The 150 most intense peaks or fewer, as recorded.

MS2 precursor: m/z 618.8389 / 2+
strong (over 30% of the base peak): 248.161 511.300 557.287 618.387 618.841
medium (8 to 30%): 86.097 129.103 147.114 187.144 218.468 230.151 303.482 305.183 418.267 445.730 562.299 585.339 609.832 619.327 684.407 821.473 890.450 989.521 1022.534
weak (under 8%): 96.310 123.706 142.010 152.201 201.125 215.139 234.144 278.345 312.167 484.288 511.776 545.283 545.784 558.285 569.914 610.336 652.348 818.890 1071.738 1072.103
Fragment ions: 618.84 (prec^2), 248.16 (y2), 585.34 (y5), 1022.53 (y9), 187.14 (a2), 147.11 (y1), 129.10 (y1-H2O), 445.73 (b8^2), 890.45 (b8), 562.30 (y10^2), 821.47 (y7), 684.41 (y6), 989.52 (b9), 609.83 (prec-H2O^2), 86.10 (immonium L/I), 230.15 (y2-H2O), 215.14 (b2), 610.34 (prec-H2O^2 M+1), 652.35 (b6), 484.29 (y4), 511.78 (y9^2), 201.13 (int VT)
Top candidate: LTSNHVTHVTK
Probability: 99%
Monoisotopic mass: 1235.6622 Da | Error: +0.8 ppm | Explained intensity: 41% | Protein: Adipocyte plasma membrane-associated protein Hemomucin (Hmu, Q9VB46) | Location: 92-102 | Protein's organism: Drosophila melanogaster | Observed mass: 1235.663 Da | Order not shown by the fragments: S3-N4

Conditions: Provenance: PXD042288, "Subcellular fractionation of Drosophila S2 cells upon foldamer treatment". The specimen is from Drosophila melanogaster. The sample: material: cultured cells; medium: Schneider's Drosophila medium; time: 48 h. The proteins underwent trypsin digestion. The instrument was Q Exactive HF, and the fragmentation method was HCD.